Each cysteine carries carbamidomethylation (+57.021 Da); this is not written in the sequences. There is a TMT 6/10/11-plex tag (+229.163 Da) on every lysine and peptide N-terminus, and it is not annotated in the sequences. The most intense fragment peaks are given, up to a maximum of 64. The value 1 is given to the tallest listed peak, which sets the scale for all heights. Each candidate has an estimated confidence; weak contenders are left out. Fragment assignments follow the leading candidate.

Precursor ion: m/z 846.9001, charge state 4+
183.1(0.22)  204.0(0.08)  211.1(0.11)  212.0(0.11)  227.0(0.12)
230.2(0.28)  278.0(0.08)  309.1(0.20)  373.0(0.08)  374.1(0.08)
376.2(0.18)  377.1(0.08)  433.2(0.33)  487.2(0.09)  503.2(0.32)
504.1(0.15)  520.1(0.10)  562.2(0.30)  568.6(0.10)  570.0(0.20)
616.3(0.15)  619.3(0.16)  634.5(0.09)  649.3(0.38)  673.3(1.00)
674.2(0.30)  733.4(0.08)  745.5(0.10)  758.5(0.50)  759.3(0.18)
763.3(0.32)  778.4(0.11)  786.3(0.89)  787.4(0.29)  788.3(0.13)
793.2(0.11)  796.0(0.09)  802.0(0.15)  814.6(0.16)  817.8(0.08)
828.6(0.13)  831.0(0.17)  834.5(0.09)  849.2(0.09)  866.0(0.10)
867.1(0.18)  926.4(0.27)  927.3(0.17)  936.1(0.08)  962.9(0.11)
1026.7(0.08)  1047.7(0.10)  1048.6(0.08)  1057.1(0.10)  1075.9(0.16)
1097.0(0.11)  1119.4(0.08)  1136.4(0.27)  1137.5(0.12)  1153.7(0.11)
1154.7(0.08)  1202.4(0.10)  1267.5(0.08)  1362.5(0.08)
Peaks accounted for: y1 = 376.2, y2 = 433.2, b3 = 503.2, y3 = 562.2, b4 = 616.3, y4 = 649.3, b5 = 673.3, b5 isotope = 674.2, y17-H2O 3+ or a6 = 758.5, y5 = 763.3, b6 = 786.3, b6 isotope = 787.4, b14-H3PO4 2+ = 831.0, y20 3+ = 867.1, y6 = 926.4, y6 isotope = 927.3, b16-H3PO4 2+ = 962.9, b18-H3PO4 2+ = 1075.9, y17-H3PO4 2+ = 1097.0, y8 = 1136.4, y8 isotope = 1137.5, y10 = 1362.5
Call: TGDLGIPPNPEDRS[Phospho]PS[Phospho]PEPIYNSEGK
Reliability: almost certain
Modified residues: phosphorylation on S14 and phosphorylation on S16; Molecular formula: C135[13C]8H226N34[15N]2O54P2; Theoretical neutral mass: 3383.5729 Da; Protein: Splicing factor 1 (SF1, Q15637); Location: 67-92; Protein's organism: Homo sapiens; Observed mass: 3383.571 Da

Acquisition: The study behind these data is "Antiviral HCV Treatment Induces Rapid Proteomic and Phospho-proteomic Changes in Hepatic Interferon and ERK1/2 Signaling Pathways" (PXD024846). Origin (species): Homo sapiens. Sample conditions: material: liver biopsy; clinical group: chronic hepatitis C virus infection; treatment: before and after direct-acting antiviral therapy mixed in TMT plex. These spectra were measured on Orbitrap Fusion. Fragment tolerance: 0.5 m/z.